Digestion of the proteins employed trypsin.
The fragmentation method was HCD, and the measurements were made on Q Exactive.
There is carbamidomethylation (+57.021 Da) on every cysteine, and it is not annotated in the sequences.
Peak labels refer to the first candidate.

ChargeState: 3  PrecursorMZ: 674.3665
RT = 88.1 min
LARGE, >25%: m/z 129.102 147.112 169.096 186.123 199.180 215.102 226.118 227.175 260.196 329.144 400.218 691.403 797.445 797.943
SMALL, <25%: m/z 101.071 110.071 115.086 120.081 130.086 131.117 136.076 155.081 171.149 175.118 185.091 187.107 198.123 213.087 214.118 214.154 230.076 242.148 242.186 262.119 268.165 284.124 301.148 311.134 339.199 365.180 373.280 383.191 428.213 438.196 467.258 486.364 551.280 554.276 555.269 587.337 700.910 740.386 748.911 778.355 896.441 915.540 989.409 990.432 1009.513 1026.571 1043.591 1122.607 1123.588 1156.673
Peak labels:
101.07: immonium Q
129.10: y1-18
130.09: y1-17
147.11: y1
185.09: PD-28 internal
186.12: NV-28 internal
187.11: a2
198.12: PQ-28 internal
199.18: II-28 internal
213.09: PD internal
214.12: NV internal
214.15: QL-28 internal
215.10: b2
226.12: PQ internal
227.18: II internal
230.08: DN internal
242.15: QL internal
242.19: y2-18
260.20: y2
301.15: a3
311.13: b3-18
329.14: b3
339.20: PQL internal
373.28: y3
400.22: a4
428.21: b4
438.20: PDPQ internal
467.26: PQLQ internal
486.36: y4
551.28: PDPQL internal
691.40: y12^2+
748.91: y13^2+
797.45: y14^2+
797.94: y14^2+ isotope
915.54: y8
1026.57: y9-17
Match: VDNVPDPQLQAKDDIILK - 99%
Modifications: none; Matched intensity: 76%; Bonds covered: 10 of 17; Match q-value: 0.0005; Precursor neutral mass: 2020.078 Da